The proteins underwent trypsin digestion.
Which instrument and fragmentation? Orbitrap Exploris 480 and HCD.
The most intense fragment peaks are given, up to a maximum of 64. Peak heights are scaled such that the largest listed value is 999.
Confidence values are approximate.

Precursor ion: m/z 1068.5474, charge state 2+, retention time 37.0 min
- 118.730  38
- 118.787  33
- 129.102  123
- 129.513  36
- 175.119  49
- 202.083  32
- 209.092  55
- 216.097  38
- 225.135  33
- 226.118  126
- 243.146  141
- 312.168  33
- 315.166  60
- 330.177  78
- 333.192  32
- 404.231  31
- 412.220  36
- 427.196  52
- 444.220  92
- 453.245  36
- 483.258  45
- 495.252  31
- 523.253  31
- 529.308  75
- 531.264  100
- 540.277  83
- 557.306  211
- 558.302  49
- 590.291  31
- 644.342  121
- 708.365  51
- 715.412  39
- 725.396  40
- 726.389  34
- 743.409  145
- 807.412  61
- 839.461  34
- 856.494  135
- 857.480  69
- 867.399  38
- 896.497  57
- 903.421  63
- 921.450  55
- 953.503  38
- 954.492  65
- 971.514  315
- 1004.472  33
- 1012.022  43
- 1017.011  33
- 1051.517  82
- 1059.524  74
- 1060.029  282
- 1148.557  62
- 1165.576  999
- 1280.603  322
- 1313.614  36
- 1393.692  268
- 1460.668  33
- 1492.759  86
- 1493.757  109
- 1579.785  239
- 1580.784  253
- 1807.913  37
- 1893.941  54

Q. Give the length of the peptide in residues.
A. Its length is 18 residues.

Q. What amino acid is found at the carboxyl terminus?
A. R (arginine).

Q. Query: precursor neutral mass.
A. Mass (neutral) 2135.080 Da, computed as (m/z − 1.00728) × 2.

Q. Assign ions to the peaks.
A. y1 +R = 175.119; y4 +NNQ = 531.264; y6 +YL = 807.412; y7 +N = 921.450; y9 +PF = 1165.576; y10 +D = 1280.603; y11 +I = 1393.692; y13 +SV = 1579.785; y16 +SNI = 1893.941; b2 +NK = 243.146; b3 +S = 330.177; b4 +N = 444.220; b5 +I = 557.306; b6 +S = 644.342; b7 +V = 743.409; b8 +I = 856.494; b9 +D = 971.514; b13 = 1492.759; y9-NH3 = 1148.557; b2-H2O = 225.135; b2-NH3 = 226.118; b3-H2O = 312.168; b4-NH3 = 427.196; b5-NH3 = 540.277; b7-H2O = 725.396; b8-NH3 = 839.461; b9-H2O = 953.503; b9-NH3 = 954.492; a5 = 529.308; a7 = 715.412; p-NH3²⁺ = 1060.029; int(SN) = 202.083; int(SNI) = 315.166; b13 13C = 1493.757; y13 13C = 1580.784

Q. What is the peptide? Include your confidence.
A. NKSNISVIDPFNYLNNQR, almost certain

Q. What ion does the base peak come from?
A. For m/z 1165.576, the assignment is y9: the last 9 residues (PFNYLNNQR), charge 1+.

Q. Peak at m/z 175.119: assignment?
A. m/z 175.119 is labelled y1, which refers to the last residue (R), charge 1+.

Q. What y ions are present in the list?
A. y1, y4, y6, y7, y9, y10, y11, y13 and y16.